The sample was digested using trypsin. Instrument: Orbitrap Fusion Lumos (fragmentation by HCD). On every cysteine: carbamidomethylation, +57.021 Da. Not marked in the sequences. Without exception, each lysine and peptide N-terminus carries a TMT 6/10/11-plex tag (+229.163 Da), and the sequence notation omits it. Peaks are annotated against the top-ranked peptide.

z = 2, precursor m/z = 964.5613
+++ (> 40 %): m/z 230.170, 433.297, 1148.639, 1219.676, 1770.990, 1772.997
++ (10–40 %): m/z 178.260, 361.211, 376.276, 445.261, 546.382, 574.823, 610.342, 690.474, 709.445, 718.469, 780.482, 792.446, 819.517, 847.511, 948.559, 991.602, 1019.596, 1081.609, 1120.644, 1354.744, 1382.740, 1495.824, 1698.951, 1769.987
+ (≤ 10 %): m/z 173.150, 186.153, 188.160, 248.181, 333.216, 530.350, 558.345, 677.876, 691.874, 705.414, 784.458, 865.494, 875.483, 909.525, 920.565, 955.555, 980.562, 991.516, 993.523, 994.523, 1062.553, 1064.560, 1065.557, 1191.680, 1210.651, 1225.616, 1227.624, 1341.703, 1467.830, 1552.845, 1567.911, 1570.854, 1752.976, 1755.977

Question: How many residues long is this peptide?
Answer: 11 residues in total.

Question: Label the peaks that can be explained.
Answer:
y1 +K	376.28
y2 +G	433.30
y3 +L	546.38
y4 +Y	709.45
y5 +A	780.48
y6 +E	909.53
y7 +A	980.56
y8 +T	1081.61
y9 +E	1210.65
y10 +K	1567.91
y10++	784.46
b1 +M	361.21
b2 +K	718.47
b3 +E	847.51
b4 +T	948.56
b5 +A	1019.60
b6 +E	1148.64
b6++	574.82
b7 +A	1219.68
b7++	610.34
b8 +Y	1382.74
b8++	691.87
b9 +L	1495.82
b10 +G	1552.85
a1	333.22
a2	690.47
a3	819.52
a4	920.57
a5	991.60
a6	1120.64
a7	1191.68
a8	1354.74
a9	1467.83
parent-H2O++	955.56
cleaved tag	230.17

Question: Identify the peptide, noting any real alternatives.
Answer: MKETAEAYLGK 99%